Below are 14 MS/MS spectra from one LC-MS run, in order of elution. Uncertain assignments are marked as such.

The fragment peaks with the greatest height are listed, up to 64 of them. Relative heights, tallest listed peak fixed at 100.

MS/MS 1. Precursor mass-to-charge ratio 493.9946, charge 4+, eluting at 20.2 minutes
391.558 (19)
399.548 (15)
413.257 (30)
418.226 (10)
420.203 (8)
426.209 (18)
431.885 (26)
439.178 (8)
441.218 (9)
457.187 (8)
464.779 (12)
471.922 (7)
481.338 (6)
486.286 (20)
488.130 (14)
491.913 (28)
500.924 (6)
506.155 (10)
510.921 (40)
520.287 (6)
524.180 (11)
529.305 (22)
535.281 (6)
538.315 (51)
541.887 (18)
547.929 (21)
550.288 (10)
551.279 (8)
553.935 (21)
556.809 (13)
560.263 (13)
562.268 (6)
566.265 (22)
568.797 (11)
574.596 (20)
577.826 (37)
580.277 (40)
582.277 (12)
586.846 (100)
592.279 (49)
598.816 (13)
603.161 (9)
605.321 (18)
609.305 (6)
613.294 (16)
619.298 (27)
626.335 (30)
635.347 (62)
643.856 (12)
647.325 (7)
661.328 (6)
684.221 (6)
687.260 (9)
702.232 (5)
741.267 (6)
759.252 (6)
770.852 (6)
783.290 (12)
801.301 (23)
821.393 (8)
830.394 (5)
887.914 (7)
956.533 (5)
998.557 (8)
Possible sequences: no confident match

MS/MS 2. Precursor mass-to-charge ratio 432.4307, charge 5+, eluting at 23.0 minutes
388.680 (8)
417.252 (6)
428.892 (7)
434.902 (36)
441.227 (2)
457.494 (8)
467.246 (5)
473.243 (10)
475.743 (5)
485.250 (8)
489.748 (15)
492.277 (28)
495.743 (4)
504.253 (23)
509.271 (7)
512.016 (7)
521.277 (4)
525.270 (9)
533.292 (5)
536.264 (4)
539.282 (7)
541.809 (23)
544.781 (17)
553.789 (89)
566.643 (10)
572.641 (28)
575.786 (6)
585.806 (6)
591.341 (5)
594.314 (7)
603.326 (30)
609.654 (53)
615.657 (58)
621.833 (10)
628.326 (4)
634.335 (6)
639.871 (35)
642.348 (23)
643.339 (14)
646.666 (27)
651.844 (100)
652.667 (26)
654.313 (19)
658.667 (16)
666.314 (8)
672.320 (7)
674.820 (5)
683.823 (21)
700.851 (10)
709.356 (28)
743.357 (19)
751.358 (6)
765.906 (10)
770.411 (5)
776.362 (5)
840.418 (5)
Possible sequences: not identified

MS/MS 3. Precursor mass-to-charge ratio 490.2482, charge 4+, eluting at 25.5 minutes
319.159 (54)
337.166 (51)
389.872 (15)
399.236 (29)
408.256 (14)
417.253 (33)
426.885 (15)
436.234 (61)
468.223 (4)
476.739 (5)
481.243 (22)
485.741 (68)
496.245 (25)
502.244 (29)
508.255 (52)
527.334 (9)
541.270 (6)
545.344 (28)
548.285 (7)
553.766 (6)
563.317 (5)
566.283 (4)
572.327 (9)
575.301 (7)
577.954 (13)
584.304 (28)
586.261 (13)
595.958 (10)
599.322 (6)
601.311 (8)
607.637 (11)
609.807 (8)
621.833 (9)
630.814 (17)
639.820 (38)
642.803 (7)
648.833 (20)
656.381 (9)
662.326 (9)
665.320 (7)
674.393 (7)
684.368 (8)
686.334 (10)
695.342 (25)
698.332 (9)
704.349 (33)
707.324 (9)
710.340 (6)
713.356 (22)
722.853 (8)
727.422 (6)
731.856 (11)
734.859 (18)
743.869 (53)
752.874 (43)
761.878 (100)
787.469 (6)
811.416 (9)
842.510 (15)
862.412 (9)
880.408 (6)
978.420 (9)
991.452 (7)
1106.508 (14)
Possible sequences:
  HAQVPEEARELEKELR plus an aluminium ion in place of three protons (+23.958 Da), site not determined: 90%
From protein: Chaperone protein ClpC1, chloroplastic (CLPC1, Q9FI56)
Identified fragments: {"319.159": "b(3)-H2O", "337.166": "b(3)", "389.872": "y(9)+++", "399.236": "y(3)-H2O", "417.253": "y(3)", "436.234": "b(4)", "485.741": "prec-H2O++++", "508.255": "y(12)+++", "527.334": "y(4)-H2O", "541.270": "y(13)+++", "545.344": "y(4)", "575.301": "y(9)-H2O++", "584.304": "y(9)++", "586.261": "b(10)++", "607.637": "y(15)+++", "639.820": "y(10)-H2O++", "642.803": "b(11)++", "648.833": "y(10)++", "656.381": "y(5)-H2O", "662.326": "b(6)", "674.393": "y(5)", "698.332": "b(12)-H2O++", "704.349": "y(11)-H2O++", "707.324": "b(12)++", "713.356": "y(11)++", "752.874": "y(12)-H2O++", "761.878": "y(12)++", "787.469": "y(6)", "811.416": "y(13)++", "862.412": "b(8)"}

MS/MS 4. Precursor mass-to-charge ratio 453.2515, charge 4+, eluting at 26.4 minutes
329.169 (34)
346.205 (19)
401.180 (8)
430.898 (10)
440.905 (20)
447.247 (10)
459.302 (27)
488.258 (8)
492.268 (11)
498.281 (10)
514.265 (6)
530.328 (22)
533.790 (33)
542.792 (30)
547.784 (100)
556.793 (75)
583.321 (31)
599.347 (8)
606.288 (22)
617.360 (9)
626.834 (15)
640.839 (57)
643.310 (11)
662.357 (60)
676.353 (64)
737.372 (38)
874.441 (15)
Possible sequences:
  DREIELRAE[Dehydrated]VSAIQAK: 80%
  DREIELRAEVS[Dehydrated]AIQAK: 5%
  something unlisted: 15%
From protein: Chaperone protein ClpC1, chloroplastic (CLPC1, Q9FI56)
Identified fragments for the first candidate: {"346.205": "y(3)", "401.180": "b(3)", "459.302": "y(4)", "492.268": "b(8)++", "514.265": "b(4)", "530.328": "y(5)", "547.784": "b(9)++", "599.347": "y(6)-H2O", "617.360": "y(6)", "640.839": "b(11)++", "643.310": "b(5)", "676.353": "b(12)++"}

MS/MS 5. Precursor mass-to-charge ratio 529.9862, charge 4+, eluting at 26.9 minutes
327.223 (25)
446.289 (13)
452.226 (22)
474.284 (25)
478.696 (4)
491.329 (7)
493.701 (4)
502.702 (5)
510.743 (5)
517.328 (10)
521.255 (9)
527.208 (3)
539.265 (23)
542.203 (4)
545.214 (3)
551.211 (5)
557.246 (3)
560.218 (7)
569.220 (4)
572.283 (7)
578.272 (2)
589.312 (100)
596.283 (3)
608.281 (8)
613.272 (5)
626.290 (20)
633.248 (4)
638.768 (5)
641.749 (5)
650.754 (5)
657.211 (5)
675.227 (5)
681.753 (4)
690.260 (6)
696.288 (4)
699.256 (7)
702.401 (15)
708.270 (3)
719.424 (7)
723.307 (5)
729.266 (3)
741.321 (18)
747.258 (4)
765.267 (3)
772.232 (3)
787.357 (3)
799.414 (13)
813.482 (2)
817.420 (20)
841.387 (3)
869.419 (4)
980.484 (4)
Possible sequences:
  RIGFDLDYDEKDSSYNR plus an aluminium ion in place of three protons (+23.958 Da), site not determined: 90%
Identified fragments: {"446.289": "a(4)", "452.226": "y(3)", "474.284": "b(4)", "521.255": "y(4)-H2O", "539.265": "y(4)", "560.218": "y(9)-H2O++", "569.220": "y(9)++", "572.283": "b(5)-NH3", "589.312": "b(5)", "608.281": "y(5)-H2O", "626.290": "y(5)", "641.749": "y(10)-H2O++", "650.754": "y(10)++", "699.256": "y(11)-H2O++", "702.401": "b(6)", "708.270": "y(11)++", "723.307": "y(6)-H2O", "741.321": "y(6)", "799.414": "b(7)-H2O", "817.420": "b(7)", "869.419": "y(7)", "980.484": "b(8)"}

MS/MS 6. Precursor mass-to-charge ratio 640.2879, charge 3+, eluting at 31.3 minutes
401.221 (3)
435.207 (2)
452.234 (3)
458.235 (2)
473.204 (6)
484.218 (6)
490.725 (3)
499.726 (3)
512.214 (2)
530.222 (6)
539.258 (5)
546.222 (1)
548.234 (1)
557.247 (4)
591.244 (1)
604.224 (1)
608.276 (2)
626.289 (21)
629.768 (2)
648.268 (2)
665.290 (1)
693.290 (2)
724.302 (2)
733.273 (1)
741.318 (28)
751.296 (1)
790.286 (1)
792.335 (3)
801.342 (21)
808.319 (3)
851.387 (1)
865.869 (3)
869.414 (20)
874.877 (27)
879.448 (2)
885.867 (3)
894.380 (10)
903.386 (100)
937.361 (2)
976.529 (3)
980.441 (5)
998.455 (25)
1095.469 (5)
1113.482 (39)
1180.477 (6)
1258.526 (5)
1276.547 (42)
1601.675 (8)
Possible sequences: unassigned

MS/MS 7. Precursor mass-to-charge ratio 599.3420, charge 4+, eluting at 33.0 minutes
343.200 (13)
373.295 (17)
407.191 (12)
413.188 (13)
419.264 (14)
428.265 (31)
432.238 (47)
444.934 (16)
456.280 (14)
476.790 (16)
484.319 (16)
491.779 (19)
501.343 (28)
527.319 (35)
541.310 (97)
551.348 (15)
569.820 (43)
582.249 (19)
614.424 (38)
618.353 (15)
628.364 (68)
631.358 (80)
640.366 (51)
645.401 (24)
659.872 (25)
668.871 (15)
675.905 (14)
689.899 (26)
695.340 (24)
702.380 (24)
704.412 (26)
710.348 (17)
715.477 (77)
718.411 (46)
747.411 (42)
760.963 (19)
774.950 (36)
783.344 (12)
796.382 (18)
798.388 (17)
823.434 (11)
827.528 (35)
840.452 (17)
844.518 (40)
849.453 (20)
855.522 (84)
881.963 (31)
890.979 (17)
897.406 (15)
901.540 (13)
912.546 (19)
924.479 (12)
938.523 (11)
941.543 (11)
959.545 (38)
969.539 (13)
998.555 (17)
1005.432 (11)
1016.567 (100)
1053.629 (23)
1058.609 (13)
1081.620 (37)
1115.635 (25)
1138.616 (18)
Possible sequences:
  RFQPVKVPEPTVDE[Carbamidomethyl]TIQILK: 65%
  RFQPVKVPEPTVD[Carbamidomethyl]ETIQILK: 5%
  something unlisted: 30%
Identified fragments for the first candidate: {"343.200": "int TIQ", "419.264": "b(7)-H2O++", "428.265": "b(7)++", "432.238": "b(3)", "456.280": "int TIQI", "476.790": "b(8)++", "484.319": "y(4)-NH3", "501.343": "y(4)", "541.310": "b(9)++", "614.424": "y(5)", "628.364": "b(5)", "631.358": "b(11)-H2O++", "640.366": "b(11)++", "689.899": "b(12)++", "715.477": "y(6)", "747.411": "b(13)++", "827.528": "a(7)", "840.452": "b(14)++", "855.522": "b(7)", "881.963": "b(15)-H2O++", "890.979": "b(15)++", "901.540": "y(7)", "998.555": "y(8)-H2O", "1016.567": "y(8)", "1053.629": "a(9)", "1081.620": "b(9)", "1115.635": "y(9)"}

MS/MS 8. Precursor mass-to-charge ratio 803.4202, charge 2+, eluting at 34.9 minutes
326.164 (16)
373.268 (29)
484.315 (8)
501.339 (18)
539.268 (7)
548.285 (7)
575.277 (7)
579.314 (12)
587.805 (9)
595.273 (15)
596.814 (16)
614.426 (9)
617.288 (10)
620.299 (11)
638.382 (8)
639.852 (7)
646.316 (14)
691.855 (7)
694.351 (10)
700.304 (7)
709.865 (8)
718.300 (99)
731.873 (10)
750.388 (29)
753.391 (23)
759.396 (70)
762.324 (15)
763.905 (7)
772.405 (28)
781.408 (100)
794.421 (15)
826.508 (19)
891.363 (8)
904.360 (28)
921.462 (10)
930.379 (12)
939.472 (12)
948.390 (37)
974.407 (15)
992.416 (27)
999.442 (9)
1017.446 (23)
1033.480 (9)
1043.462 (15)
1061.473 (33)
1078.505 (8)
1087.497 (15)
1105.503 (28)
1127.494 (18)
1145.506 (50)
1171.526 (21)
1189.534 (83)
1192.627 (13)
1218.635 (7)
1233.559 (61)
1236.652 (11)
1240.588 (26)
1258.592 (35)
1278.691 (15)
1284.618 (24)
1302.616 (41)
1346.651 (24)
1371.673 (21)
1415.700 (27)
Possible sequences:
  VPEPTVDETIQILK with an aluminium ion in place of three protons (+23.958 Da); the site is not settled: 35%
  something unlisted: 65%
Identified fragments: {"484.315": "y(4)-NH3", "501.339": "y(4)", "614.426": "y(5)", "762.324": "b(7)", "794.421": "prec-H2O++", "826.508": "y(7)-H2O", "891.363": "b(8)", "974.407": "b(9)-H2O", "992.416": "b(9)", "1087.497": "b(10)-H2O", "1105.503": "b(10)", "1233.559": "b(11)", "1346.651": "b(12)"}

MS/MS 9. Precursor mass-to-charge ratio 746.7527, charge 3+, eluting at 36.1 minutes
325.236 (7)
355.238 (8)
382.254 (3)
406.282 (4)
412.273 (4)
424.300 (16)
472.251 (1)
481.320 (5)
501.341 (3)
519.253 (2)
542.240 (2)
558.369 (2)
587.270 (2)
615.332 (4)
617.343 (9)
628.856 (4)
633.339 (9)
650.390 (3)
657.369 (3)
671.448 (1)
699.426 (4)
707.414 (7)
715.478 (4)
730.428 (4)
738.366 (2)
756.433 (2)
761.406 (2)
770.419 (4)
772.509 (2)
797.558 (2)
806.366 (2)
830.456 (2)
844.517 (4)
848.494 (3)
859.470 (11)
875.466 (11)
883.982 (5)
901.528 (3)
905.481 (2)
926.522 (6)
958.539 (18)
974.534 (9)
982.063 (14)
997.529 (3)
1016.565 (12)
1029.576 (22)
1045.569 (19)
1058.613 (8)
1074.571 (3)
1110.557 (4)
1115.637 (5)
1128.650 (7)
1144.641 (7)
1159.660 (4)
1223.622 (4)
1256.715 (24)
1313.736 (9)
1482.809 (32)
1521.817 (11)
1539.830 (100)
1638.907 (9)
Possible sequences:
  FQPVKVPEPTVD[Carbamidomethyl]ETIQILK: 40%
  FQPVKVPE[Carbamidomethyl]PTVDETIQILK: 20%
  FQPVKVPEPTVDE[Carbamidomethyl]TIQILK: 10%
  something unlisted: 30%
Identified fragments for the first candidate: {"355.238": "int IQI", "472.251": "b(4)", "501.341": "y(4)", "650.390": "int PVKVPE", "657.369": "y(11)++", "699.426": "b(6)", "715.478": "y(6)", "761.406": "y(13)-H2O++", "770.419": "y(13)++", "844.517": "y(7)", "982.063": "y(17)++", "1016.565": "y(8)", "1115.637": "y(9)", "1313.736": "y(11)", "1521.817": "y(13)-H2O", "1539.830": "y(13)", "1638.907": "y(14)"}

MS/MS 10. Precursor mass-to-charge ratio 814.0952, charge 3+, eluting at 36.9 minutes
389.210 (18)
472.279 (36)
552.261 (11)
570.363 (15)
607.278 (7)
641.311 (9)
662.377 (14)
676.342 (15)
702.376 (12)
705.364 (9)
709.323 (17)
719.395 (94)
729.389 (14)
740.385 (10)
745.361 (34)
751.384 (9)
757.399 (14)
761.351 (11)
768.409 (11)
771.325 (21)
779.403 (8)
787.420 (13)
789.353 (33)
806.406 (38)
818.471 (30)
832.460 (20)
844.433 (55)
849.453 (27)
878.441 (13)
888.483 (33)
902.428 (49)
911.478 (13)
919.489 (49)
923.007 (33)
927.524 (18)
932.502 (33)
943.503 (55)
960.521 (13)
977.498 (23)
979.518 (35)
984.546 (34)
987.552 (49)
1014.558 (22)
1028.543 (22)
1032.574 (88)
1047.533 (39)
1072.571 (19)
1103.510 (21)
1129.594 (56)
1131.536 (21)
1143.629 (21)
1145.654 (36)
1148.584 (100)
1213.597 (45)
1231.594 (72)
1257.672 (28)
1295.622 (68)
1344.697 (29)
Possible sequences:
  TVDFKNTLLIM[Oxidation]TS[Formyl]NVGSSVIEK: 85%
  something unlisted: 15%
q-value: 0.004
Identified fragments: {"662.377": "y(6)", "702.376": "y(7)-NH3", "705.364": "b(6)", "719.395": "y(7)", "806.406": "b(7)", "818.471": "y(8)", "919.489": "b(8)", "932.502": "y(9)", "1014.558": "b(9)-H2O", "1032.574": "b(9)", "1047.533": "y(10)", "1145.654": "b(10)", "1148.584": "y(11)", "1295.622": "y(12)", "1344.697": "y(13)-CH4SO"}

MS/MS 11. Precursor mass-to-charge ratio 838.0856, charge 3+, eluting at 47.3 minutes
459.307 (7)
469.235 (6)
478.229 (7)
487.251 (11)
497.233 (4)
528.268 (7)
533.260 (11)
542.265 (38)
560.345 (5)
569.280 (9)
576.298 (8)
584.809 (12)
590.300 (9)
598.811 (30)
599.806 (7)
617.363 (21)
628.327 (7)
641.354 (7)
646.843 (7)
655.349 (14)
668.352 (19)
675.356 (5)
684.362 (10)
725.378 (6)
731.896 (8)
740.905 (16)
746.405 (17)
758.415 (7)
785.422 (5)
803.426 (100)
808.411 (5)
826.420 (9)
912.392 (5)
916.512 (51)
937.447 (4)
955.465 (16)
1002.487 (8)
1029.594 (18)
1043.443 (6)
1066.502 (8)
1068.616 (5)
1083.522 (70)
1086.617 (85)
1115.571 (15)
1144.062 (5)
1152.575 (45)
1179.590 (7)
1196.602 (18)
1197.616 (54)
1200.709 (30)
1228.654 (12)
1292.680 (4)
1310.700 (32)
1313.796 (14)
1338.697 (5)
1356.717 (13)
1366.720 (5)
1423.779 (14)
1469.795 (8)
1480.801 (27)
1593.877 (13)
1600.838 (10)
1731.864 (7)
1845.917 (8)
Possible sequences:
  AHPDVFNMMLQILEDGRLTD[Dehydrated]SK: 20%
  AHPDVFNMMLQILEDGRLT[Dehydrated]DSK: 10%
  AHPDVFNMMLQILEDGRLTDS[Dehydrated]K: 5%
  something unlisted: 65%
Identified fragments for the first candidate: {"528.268": "y(5)-NH3", "684.362": "y(6)-NH3", "758.415": "y(7)", "1002.487": "y(9)", "1043.443": "b(9)", "1115.571": "y(10)", "1144.062": "y(20)-NH3++", "1152.575": "y(20)++", "1228.654": "y(11)", "1338.697": "y(12)-H2O", "1356.717": "y(12)", "1469.795": "y(13)", "1600.838": "y(14)", "1731.864": "y(15)", "1845.917": "y(16)"}

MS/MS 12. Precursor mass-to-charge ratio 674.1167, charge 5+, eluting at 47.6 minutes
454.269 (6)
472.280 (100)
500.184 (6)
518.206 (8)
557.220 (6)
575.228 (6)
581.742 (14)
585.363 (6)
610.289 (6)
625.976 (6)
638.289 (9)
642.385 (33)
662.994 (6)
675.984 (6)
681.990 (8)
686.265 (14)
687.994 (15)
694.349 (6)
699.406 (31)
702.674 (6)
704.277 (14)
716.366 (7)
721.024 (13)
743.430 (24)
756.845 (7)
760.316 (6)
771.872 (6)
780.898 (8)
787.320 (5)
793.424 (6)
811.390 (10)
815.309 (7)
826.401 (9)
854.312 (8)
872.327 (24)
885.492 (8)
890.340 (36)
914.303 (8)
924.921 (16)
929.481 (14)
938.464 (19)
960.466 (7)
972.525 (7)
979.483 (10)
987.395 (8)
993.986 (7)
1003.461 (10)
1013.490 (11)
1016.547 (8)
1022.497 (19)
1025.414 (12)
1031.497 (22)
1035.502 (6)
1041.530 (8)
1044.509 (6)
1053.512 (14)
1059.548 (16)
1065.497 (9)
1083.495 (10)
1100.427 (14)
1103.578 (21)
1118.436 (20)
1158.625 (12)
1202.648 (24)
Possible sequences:
  AESETGEEGPMVTESDIQHIVSSWTGIPVEK with an aluminium ion in place of three protons (+23.958 Da) (unlocalised): 40%
  something unlisted: 60%
Identified fragments: {"454.269": "y(4)-H2O", "472.280": "y(4)", "557.220": "b(6)-H2O", "575.228": "b(6)", "585.363": "y(5)", "642.385": "y(6)", "686.265": "b(7)-H2O", "704.277": "b(7)", "743.430": "y(7)", "815.309": "b(8)-H2O", "826.401": "y(22)+++", "872.327": "b(9)-H2O", "890.340": "b(9)", "987.395": "b(10)", "1016.547": "y(9)", "1100.427": "b(11)-H2O", "1103.578": "y(10)", "1118.436": "b(11)", "1202.648": "y(11)"}

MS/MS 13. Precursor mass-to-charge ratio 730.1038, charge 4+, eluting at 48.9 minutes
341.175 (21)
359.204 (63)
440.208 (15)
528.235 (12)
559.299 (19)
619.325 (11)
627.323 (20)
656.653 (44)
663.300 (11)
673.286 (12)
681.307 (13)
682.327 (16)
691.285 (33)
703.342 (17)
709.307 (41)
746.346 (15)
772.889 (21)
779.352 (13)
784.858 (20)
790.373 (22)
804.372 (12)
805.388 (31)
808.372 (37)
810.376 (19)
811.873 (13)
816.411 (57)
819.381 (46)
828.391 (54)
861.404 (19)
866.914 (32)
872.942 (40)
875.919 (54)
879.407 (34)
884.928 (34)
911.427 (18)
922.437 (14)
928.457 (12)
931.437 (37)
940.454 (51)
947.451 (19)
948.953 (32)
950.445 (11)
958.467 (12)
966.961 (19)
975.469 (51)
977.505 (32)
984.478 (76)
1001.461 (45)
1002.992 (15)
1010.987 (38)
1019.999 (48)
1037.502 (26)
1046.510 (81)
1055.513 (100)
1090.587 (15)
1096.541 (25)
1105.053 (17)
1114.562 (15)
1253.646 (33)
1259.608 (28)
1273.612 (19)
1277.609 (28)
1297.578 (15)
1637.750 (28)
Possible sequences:
  YTDESLVAAAQLSYQYISDRFLPDK, carrying an aluminium ion in place of three protons (+23.958 Da) at an undetermined site: 90%
From protein: Chaperone protein ClpC1, chloroplastic (CLPC1, Q9FI56)
Identified fragments: {"656.653": "y(16)+++", "681.307": "a(6)", "691.285": "b(6)-H2O", "703.342": "y(11)++", "709.307": "b(6)", "784.858": "y(12)++", "790.373": "b(7)-H2O", "808.372": "b(7)", "819.381": "y(13)-H2O++", "828.391": "y(13)++", "861.404": "b(8)-H2O", "875.919": "y(14)-H2O++", "879.407": "b(8)", "884.928": "y(14)++", "940.454": "y(15)-NH3++", "948.953": "y(15)++", "950.445": "b(9)", "975.469": "y(16)-H2O++", "984.478": "y(16)++", "1001.461": "y(8)", "1010.987": "y(17)-H2O++", "1019.999": "y(17)++", "1046.510": "y(18)-H2O++", "1055.513": "y(18)++", "1096.541": "y(9)-H2O", "1105.053": "y(19)++", "1114.562": "y(9)", "1259.608": "y(10)-H2O", "1277.609": "y(10)", "1637.750": "y(13)-H2O"}

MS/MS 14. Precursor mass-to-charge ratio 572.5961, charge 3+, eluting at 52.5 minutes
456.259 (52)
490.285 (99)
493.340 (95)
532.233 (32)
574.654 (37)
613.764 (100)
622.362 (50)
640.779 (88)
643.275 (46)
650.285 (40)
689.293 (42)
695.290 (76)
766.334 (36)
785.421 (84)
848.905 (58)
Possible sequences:
  ALAAYYFGSEEAMIR + an aluminium ion in place of three protons (+23.958 Da) (site open): 40%
  something unlisted: 60%
Identified fragments: {"490.285": "y(4)", "532.233": "y(9)++", "613.764": "y(10)++", "695.290": "y(11)++", "766.334": "y(13)++"}

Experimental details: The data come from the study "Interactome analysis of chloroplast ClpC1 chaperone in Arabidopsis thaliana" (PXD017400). The biological material was derived from Arabidopsis thaliana. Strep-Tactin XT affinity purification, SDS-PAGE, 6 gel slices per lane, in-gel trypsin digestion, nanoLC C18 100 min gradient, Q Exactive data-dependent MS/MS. The sample: material: rosette leaf, StrepTactin affinity eluate. The peptides result from digestion with trypsin. Tandem mass spectra were obtained on Q Exactive.